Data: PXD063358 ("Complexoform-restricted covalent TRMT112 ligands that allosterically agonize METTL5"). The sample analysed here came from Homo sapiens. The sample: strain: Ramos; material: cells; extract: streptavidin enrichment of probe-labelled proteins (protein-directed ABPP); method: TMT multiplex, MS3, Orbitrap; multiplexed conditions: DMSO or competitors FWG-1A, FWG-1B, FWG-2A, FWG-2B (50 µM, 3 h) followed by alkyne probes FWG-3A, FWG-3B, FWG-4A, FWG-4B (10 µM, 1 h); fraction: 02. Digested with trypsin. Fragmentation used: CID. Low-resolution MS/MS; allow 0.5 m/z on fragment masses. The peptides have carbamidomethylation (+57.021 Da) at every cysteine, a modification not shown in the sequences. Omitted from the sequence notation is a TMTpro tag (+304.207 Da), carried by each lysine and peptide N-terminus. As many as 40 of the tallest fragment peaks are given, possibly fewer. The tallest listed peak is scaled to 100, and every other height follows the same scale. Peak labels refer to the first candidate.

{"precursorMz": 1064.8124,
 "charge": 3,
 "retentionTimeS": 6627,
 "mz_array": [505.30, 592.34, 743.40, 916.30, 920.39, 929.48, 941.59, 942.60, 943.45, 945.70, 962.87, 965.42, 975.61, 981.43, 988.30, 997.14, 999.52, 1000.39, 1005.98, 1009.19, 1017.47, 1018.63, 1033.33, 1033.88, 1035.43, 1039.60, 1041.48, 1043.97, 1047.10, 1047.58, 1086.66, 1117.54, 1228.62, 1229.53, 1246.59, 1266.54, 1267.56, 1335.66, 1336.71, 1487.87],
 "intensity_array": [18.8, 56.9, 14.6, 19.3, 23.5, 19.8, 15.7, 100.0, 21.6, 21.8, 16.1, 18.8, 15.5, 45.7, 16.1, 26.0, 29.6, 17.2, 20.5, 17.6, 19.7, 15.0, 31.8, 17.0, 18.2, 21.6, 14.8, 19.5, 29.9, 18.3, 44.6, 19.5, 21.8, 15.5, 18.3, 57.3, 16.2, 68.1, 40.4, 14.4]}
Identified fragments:
  505.30 b_2+
  592.34 b_3+
  929.48 b_16++
  942.60 b_7+
  999.52 b_8+
  1000.39 b_8+ M+1
  1035.43 b_18++
  1086.66 b_9+
  1335.66 y_13+
  1336.71 y_13+ M+1
  1487.87 b_27++
Suggested sequence: EASPGPVGSPDEEDGEPDYVNGEVAATEA (possible, 60%)